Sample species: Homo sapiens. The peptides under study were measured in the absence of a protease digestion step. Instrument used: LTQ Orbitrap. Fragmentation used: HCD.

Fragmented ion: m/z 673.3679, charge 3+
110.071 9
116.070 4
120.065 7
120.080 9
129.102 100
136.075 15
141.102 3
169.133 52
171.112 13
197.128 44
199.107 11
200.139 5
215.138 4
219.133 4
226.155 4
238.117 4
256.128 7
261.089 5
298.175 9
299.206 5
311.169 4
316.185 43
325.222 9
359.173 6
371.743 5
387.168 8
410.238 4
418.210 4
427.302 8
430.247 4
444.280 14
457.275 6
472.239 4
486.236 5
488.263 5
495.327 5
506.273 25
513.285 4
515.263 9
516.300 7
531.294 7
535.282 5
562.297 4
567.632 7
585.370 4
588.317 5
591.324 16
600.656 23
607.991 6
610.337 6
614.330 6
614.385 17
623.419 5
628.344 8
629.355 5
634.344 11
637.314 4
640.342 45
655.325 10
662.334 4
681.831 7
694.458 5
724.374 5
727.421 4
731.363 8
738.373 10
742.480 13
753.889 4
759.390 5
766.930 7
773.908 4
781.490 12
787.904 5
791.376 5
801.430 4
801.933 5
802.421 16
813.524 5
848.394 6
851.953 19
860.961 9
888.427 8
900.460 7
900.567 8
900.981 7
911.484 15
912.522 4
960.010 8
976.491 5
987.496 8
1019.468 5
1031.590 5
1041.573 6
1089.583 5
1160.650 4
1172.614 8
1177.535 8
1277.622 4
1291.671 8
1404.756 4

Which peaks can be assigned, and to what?
mz,ion
169.133,a2
640.342,y18^3
197.128,b2
316.185,y3
851.953,b16^2
614.385,y6
911.484,y17^2
444.280,y4
742.480,y7
325.222,internal KPV
860.961,y16^2
298.175,b3
515.263,internal PTGMK
628.344,internal PTGMKI
960.010,y18^2
387.168,internal PTGM
987.496,b9
731.363,b14^2
427.302,internal KGIK
1291.671,y12
256.128,internal PTG
120.065,y1
766.930,y14^2
516.300,y10^2
607.991,y17^3
614.330,b6
371.743,y7^2
813.524,y8
1031.590,y10
787.904,b15^2
299.206,internal KGI
486.236,b5
1404.756,y13
727.421,b7
418.210,internal TGMK
238.117,internal PTG-18
430.247,internal GMKI
219.133,y2

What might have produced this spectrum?
1. VPTGMKIMEMSAKGIKPVT, probability 99%